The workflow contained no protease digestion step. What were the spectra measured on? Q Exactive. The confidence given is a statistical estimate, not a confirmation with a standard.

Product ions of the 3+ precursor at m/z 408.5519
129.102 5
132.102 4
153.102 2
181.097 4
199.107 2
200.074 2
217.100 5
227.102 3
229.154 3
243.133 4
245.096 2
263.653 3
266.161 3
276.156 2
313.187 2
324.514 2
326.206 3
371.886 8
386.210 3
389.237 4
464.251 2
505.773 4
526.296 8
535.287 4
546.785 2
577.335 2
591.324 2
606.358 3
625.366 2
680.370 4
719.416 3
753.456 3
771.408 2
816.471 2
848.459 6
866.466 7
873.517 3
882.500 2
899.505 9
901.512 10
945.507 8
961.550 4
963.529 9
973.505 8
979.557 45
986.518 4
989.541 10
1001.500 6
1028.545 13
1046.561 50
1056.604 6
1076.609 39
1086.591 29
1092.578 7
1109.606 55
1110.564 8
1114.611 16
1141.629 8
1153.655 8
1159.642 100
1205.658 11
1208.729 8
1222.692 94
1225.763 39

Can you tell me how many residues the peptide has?
10 residues long.

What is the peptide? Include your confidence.
M(ox)PPEKVHKEL (firm, 99%)

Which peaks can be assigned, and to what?
y1: 132.102
y3: 389.237
y4: 526.296
y4²⁺: 263.653
y5: 625.366
y5²⁺: 313.187
y6: 753.456
y7: 882.500
y8: 979.557
y9: 1076.609
b2: 245.096
b9²⁺: 546.785
y2-H2O: 243.133
y8-H2O: 961.550
b2-CH4SO: 181.097
b5-CH4SO: 535.287
b8-CH4SO: 899.505
b8-H2O: 945.507
b9-CH4SO: 1028.545
a2: 217.100